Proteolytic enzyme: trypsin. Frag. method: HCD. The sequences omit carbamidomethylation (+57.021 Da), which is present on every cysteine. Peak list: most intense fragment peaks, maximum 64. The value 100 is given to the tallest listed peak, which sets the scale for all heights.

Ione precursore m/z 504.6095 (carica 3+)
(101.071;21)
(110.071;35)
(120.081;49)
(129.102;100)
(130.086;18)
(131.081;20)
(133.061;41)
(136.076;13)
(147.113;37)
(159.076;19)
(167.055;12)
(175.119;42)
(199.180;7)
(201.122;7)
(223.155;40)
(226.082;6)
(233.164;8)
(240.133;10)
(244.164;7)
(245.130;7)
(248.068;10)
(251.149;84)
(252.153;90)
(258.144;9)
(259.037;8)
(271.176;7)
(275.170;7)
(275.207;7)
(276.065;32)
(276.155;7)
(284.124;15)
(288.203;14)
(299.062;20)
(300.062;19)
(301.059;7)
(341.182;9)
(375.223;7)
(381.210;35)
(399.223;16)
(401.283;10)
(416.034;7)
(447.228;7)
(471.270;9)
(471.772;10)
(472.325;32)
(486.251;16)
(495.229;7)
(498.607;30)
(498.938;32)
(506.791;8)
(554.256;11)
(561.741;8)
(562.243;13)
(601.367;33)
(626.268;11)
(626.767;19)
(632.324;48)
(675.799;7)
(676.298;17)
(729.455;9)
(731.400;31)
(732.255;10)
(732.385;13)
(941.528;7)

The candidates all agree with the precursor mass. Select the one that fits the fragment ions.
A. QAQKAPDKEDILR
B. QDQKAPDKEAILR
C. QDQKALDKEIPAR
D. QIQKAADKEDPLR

B. Number of matched b and y ions: 3 for A, 9 for B, 4 for C and 2 for D.

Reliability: 0.99
Ion assignments: y1 +R = 175.119, y2 +L = 288.203, y3 +I = 401.283, y4 +A = 472.325, y5 +E = 601.367, y6 +K = 729.455, y8 +PD = 941.528, y8²⁺ = 471.270, y9²⁺ +A = 506.791, y2-NH3 = 271.176, b2-H2O = 226.082, b5-NH3 = 554.256, b8-H2O²⁺ = 447.228, a1 = 101.071, precursor-H2O³⁺ = 498.607, precursor-NH3³⁺ = 498.938, internal APD = 284.124, internal PDK = 341.182, y8²⁺ 13C = 471.772